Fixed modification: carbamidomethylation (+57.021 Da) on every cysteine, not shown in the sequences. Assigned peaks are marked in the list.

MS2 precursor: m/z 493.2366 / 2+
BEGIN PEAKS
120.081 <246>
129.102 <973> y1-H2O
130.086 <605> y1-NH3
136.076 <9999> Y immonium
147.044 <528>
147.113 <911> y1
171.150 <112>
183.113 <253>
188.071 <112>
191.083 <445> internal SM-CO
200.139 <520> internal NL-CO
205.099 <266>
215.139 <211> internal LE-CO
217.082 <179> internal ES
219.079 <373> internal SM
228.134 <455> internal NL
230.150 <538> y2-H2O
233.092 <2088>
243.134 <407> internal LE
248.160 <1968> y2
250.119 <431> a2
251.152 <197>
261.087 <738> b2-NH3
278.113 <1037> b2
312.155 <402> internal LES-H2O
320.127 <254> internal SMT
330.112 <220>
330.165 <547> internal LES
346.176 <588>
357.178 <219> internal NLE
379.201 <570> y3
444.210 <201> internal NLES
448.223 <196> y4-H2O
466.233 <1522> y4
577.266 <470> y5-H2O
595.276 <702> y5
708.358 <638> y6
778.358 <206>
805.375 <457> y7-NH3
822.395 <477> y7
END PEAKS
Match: YNLESMTK
How sure: confident, 99%
Lower-ranked matches: -
Elemental formula: C42H68N10O15S
Calculated monoisotopic mass: 984.4586 Da
Share of listed intensity explained: 85%
Backbone bonds with an ion: 7 of 7
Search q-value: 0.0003
Observed mass: 984.459 Da
Order not shown by the fragments: none

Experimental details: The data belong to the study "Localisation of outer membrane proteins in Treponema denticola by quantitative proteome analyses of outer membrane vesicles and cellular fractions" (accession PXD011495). The specimen is from Treponema denticola ATCC 35405. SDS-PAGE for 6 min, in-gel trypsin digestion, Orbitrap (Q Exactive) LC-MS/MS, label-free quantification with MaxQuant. Sample details: strain: ATCC 35405. Digestion was done with trypsin. Instrument used: Q Exactive.